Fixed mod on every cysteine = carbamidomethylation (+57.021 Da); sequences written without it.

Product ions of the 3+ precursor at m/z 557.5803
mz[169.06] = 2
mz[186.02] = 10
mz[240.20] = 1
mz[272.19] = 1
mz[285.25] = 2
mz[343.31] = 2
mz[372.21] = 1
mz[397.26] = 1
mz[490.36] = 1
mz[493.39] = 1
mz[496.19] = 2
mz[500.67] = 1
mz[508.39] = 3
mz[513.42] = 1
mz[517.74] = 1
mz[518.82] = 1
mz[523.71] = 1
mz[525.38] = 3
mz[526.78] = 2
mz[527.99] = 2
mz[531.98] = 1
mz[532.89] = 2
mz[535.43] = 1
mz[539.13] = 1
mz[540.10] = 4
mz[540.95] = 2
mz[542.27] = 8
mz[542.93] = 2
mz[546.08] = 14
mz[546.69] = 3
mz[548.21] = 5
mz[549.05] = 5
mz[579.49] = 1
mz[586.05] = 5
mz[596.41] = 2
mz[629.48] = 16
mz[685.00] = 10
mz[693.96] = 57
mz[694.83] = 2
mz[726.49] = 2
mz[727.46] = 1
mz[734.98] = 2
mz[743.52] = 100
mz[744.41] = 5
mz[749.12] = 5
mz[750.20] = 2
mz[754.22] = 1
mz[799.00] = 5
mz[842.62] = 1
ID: GQVESSGGDWDDYKK (highly likely)
Calculated mass: 1669.7220 Da
Backbone bonds with an ion: 5 of 14
Protein: Methyltransferase (Tb11.02.5100, Q384U7)
Position in protein: 462-476
Measured neutral mass: 1669.719 Da
Residues whose order the peaks leave open: G1-Q2, G7-K15
Marked peaks: 743.52 is y13++, 693.96 is y12++, 629.48 is y11++, 186.02 is b2, 685.00 is y12-H2O++, 542.27 is y9++, 586.05 is y10++, 285.25 is b3, 169.06 is b2-NH3

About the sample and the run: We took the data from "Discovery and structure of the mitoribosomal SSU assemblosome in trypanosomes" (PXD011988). Source species: Trypanosoma brucei brucei TREU927. Sample details: strain: TREU927; material: affinity-purified mitoribosomal small subunit assembly intermediate. The proteins were cleaved with trypsin. Instrument = LTQ Orbitrap Elite. MS2 resolution: low (0.5 m/z tolerance).